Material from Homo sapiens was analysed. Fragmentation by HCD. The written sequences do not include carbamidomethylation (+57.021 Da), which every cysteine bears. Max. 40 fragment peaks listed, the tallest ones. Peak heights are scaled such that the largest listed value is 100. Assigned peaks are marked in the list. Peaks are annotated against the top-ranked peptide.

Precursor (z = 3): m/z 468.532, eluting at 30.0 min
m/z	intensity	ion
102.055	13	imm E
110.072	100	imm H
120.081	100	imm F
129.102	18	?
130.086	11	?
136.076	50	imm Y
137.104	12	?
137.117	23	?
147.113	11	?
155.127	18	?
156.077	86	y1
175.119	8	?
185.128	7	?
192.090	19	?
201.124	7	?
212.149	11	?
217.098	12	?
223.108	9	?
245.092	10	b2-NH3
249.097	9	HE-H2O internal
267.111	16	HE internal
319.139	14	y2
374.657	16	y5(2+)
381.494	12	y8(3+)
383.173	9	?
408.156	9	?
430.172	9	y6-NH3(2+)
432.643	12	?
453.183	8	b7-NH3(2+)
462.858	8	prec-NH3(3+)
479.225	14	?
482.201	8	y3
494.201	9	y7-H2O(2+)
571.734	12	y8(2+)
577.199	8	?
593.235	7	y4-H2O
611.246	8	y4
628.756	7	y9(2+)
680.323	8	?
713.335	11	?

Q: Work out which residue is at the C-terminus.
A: The residue is histidine (H).

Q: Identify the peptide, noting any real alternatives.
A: FNHEQHEYYH
How sure: 99%